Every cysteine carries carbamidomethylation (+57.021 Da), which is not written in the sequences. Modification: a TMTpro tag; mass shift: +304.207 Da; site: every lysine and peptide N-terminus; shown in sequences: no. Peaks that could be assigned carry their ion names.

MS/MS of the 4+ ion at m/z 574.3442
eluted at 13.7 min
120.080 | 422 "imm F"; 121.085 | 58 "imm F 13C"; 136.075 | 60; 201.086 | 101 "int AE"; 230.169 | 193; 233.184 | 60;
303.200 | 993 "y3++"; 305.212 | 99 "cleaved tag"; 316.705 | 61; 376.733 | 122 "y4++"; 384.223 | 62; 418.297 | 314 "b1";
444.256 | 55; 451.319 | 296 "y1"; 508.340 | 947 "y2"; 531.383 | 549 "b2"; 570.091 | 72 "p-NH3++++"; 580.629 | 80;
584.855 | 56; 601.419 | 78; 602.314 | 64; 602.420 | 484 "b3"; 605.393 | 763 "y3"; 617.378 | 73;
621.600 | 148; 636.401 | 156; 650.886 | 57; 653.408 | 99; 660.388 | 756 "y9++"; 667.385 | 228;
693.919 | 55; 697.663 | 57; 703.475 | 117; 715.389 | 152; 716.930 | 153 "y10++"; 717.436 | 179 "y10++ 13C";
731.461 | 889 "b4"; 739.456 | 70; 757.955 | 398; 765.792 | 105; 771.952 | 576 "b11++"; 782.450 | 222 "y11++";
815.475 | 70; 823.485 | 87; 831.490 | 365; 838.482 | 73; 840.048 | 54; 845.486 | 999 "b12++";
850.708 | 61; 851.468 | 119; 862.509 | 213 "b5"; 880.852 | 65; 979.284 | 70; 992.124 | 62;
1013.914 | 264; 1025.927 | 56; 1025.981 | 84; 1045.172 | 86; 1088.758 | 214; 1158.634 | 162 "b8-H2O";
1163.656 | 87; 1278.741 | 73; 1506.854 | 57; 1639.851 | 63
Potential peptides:
1. ILAEMLSNRPIFPGK (99%)
Chemical formula: C93[13C]14H178N22[15N]4O26S | Mass error: -0.0 ppm | Explained intensity: 68% | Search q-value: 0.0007 | Order not shown by the fragments: S7-I11

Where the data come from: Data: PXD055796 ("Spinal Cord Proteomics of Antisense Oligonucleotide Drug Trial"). The analysed material came from Homo sapiens. Sample conditions: run type: fraction series; material: spinal cord tissue; extract: high-pH reversed-phase peptide fraction; fraction: 60. The protease here was trypsin. Instrument used: Orbitrap Astral. Fragmentation used: HCD.